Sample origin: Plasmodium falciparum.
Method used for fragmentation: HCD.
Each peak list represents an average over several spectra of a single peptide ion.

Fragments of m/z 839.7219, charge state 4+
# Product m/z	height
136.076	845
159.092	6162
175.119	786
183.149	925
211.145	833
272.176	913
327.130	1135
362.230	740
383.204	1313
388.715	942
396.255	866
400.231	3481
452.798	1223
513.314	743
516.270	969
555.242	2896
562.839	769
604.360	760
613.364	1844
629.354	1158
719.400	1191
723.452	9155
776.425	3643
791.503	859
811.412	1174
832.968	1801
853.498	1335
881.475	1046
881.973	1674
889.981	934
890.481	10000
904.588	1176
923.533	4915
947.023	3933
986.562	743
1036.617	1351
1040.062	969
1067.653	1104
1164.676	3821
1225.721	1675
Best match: [iTRAQ4plex]-K[iTRAQ4plex]FLNLYGTPDNIDIWIGAIAEPLLPGAR
ID confidence: almost certain, 99%
Competing matches: none
Modifications: an iTRAQ 4-plex tag on the N-terminus and an iTRAQ 4-plex tag on K1
Calculated mass: 3354.8584 Da
Intensity explained: 90%
Stretches of unproven order: K1-N4, P9-D10, G17-A18, A20-E21, P22-L23, P25-A27
Ion assignments: y1 (175.119) | y4 (400.231) | y5 (513.314) | y7 (723.452) | y7^2+ (362.230) | y9 (923.533) | y10 (1036.617) | y12 (1164.676) | b4 (791.503) | b4^2+ (396.255) | b5 (904.588) | b5^2+ (452.798) | b6 (1067.653) | b7^2+ (562.839) | b8 (1225.721) | b8^2+ (613.364) | b10^2+ (719.400) | b11^2+ (776.425) | b12^2+ (832.968) | b13^2+ (890.481) | b14^2+ (947.023) | b15^2+ (1040.062) | y4-NH3 (383.204) | b8-H2O^2+ (604.360) | b13-H2O^2+ (881.475) | b13-NH3^2+ (881.973) | internal PL-CO (183.149) | internal PL (211.145) | internal PDN (327.130) | internal PDNID (555.242) | imm. Y (136.076) | imm. W (159.092)